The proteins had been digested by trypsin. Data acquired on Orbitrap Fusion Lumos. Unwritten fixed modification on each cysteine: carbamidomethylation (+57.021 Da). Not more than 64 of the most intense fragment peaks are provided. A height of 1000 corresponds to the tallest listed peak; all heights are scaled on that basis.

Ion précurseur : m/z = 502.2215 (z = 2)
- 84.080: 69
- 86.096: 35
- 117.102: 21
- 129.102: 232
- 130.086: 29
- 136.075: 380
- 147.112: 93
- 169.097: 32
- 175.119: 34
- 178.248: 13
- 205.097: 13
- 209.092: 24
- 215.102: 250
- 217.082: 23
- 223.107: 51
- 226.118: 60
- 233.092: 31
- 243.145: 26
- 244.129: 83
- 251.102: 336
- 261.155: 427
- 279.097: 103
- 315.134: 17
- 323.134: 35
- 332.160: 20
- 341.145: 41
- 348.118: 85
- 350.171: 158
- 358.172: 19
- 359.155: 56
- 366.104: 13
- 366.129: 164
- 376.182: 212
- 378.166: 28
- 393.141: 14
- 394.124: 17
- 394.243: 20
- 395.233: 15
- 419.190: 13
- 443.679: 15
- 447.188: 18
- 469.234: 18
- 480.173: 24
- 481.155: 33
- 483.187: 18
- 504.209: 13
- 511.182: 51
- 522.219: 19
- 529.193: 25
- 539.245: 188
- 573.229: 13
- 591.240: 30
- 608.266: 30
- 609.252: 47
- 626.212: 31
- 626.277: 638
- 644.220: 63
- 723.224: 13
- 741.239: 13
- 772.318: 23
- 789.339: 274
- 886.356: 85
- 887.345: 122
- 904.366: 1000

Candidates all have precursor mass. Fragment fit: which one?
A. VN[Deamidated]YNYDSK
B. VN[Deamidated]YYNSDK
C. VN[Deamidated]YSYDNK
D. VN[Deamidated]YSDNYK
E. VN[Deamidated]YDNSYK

Candidate C. Matched b and y ions stand at 6 for A, 6 for B, 9 for C, 7 for D and 6 for E.

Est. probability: 99%
Peak annotations:
84.080 Imm-K-NH3
129.102 y1-H2O
130.086 y1-NH3
136.075 Imm-Y
147.112 y1
215.102 b2
223.107 internal YS-CO
233.092 internal YS-H2O
243.145 y2-H2O
244.129 y2-NH3
251.102 internal YS
261.155 y2
279.097 internal N[Deamidated]Y
348.118 internal N[Deamidated]YS-H2O
350.171 a3
358.172 y3-H2O
359.155 y3-NH3
366.129 internal N[Deamidated]YS
376.182 y3
378.166 b3
393.141 internal YDN
443.679 y7-H2O 2+
447.188 b4-H2O
480.173 internal SYDN
522.219 y4-NH3
529.193 internal N[Deamidated]YSY
539.245 y4
608.266 y5-H2O
609.252 y5-NH3
626.277 y5
772.318 y6-NH3
789.339 y6
886.356 y7-H2O
887.345 y7-NH3
904.366 y7